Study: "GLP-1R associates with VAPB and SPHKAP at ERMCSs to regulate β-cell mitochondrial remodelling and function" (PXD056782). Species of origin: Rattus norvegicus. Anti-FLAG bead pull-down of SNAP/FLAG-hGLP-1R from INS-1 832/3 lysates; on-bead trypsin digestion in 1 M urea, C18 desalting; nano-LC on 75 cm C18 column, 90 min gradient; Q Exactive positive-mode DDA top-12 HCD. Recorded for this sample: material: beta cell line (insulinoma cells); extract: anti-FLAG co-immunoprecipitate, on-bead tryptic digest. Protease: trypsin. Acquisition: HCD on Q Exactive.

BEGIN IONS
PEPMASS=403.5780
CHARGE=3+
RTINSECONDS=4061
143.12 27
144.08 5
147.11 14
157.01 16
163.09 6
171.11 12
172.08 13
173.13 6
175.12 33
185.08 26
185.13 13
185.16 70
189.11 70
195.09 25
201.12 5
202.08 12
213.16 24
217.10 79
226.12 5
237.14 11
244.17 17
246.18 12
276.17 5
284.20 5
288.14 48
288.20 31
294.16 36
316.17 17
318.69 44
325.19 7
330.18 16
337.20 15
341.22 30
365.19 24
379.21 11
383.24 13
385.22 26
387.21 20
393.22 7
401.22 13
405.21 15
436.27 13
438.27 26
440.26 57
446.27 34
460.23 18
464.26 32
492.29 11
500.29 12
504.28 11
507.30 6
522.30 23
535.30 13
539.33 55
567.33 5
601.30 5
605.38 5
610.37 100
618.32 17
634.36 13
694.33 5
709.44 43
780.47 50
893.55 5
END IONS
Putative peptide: VLCLAVAVGHVK (firm, 99%)
Formula: C55H97N15O13S | Mass error: +0.9 ppm | Explained intensity: 48% | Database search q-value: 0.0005 | Order taken from the database: V1-L2
Ion assignments:
* 147.11 = y1
* 185.16 = a2
* 213.16 = b2
* 246.18 = y2
* 284.20 = LAV internal
* 288.14 = CLA internal
* 294.16 = VGH internal
* 316.17 = b3
* 330.18 = LCL internal
* 341.22 = AVAV internal
* 365.19 = AVGH internal
* 383.24 = y3
* 387.21 = CLAV internal
* 393.22 = VGHV internal
* 401.22 = LCLA internal
* 440.26 = y4
* 500.29 = b5
* 522.30 = y5-17
* 539.33 = y5
* 610.37 = y6
* 709.44 = y7
* 780.47 = y8
* 893.55 = y9